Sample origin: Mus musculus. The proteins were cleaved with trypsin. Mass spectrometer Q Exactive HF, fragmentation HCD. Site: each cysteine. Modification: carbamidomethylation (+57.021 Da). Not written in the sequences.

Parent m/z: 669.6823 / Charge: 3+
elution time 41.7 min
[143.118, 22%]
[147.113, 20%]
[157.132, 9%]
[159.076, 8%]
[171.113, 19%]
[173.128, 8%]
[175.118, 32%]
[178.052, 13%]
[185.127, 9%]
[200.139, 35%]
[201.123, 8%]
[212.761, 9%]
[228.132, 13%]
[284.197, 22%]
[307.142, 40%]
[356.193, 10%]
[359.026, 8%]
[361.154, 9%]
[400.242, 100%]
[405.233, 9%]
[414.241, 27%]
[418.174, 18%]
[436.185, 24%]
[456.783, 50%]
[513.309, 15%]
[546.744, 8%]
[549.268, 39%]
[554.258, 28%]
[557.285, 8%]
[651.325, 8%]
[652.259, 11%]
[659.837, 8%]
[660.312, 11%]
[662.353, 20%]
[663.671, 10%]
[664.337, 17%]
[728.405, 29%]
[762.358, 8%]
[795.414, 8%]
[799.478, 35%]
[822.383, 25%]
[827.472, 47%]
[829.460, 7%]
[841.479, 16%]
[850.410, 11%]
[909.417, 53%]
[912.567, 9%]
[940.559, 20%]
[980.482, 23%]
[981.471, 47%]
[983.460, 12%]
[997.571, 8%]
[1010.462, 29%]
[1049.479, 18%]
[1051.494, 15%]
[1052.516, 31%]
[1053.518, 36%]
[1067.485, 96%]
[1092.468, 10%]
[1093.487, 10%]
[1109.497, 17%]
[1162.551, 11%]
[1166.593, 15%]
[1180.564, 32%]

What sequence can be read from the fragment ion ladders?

Since the precursor at m/z 669.6823 has charge 3+, its neutral mass is 2006.025 Da.

Start at 19.018 (water plus a proton) and follow the y series from the C-terminus:
y1 147.113: +128.095 = K
y2 307.142: +160.029 = C(+57.02)
y3 436.185: +129.043 = E
y4 549.268: +113.083 = L/I
y5 662.353: +113.085 = L/I
y6 822.383: +160.030 = C(+57.02)
y7 909.417: +87.034 = S
y8 1010.462: +101.045 = T
y9 1067.485: +57.023 = G
y10 1180.564: +113.079 = L/I
The last y ion falls 826.47 short of MH+, which corresponds to a gap of unknown composition

b ions in order from the N-terminus, measured from a proton (1.007):
b ion 513.309: +512.302 = a gap of unknown composition
b ion 728.405: +215.096 = perhaps N + T, or Q + S (order unknown)
b ion 827.472: +99.067 = V
b ion 940.559: +113.087 = L/I
b ion 997.571: +57.012 = G

These singly charged ions give only part of the sequence: [512.302][215.096]VLGTSCLLECK. Each L may be isoleucine.

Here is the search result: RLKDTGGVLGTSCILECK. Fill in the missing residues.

512.302 Da is RLKD, whose residues add up to 512.307.
215.096 Da is TGG, whose residues add up to 215.091.
Peptide mass: 2006.029 Da (calculated).

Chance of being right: 0.99
Peak assignments: 1067.485 (y9), 909.417 (y7), 827.472 (b8), 307.142 (y2), 549.268 (y4), 799.478 (a8), 1180.564 (y10), 1010.462 (y8), 728.405 (b7), 414.241 (b8(2+)), 822.383 (y6), 436.185 (y3), 143.118 (int LG-CO), 147.113 (y1), 940.559 (b9), 662.353 (y5), 171.113 (int LG), 418.174 (y3-H2O), 1049.479 (y9-H2O), 664.337 (b13-H2O(2+)), 513.309 (b4), 1162.551 (y10-H2O), 660.312 (y12-NH3(2+)), 356.193 (b7-NH3(2+)), 663.671 (p-H2O(3+)), 912.567 (a9), 405.233 (b8-H2O(2+)), 361.154 (int SCI), 997.571 (b10), 159.076 (int TG)